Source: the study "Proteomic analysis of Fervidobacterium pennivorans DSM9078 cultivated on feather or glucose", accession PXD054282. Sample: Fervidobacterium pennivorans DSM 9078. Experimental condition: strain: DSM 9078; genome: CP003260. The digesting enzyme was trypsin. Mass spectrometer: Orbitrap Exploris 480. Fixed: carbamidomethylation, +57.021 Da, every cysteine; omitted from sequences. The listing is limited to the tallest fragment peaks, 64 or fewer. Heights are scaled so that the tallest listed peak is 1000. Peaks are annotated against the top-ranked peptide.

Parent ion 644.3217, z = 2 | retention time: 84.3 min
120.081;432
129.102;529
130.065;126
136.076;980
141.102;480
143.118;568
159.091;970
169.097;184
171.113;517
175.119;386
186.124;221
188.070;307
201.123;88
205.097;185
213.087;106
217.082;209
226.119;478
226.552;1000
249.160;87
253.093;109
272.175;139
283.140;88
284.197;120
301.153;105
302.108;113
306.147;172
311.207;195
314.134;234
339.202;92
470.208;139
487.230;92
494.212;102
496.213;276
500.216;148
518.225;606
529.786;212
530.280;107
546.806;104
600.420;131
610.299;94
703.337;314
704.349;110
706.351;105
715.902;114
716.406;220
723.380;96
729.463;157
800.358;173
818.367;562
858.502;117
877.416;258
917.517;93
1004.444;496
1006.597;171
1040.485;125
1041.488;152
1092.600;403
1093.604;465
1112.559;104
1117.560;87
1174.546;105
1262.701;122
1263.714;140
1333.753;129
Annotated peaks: {"y1+ +W": 205.097, "y2+ +T": 306.147, "y4+ +PD": 518.225, "y6+ +GK": 703.337, "y7+ +D": 818.367, "y8+ +W": 1004.444, "y10+ +GL": 1174.546, "b2+ +IG": 171.113, "b3+ +L": 284.197, "y4-H2O+": 500.216, "y7-H2O+": 800.358, "y8-NH3++": 494.212, "a2+": 143.118, "internal DGK": 301.153, "internal PDT": 314.134, "internal WDGK": 487.230, "immonium W": 159.091}
Proposed sequence: IGLWDGKPDTW
Match confidence: about even, 50%
Could also be: LGLWDGKPDTW - about even, 50%
Mass alone cannot separate the I and L versions.
Measured neutral mass: 1286.629 Da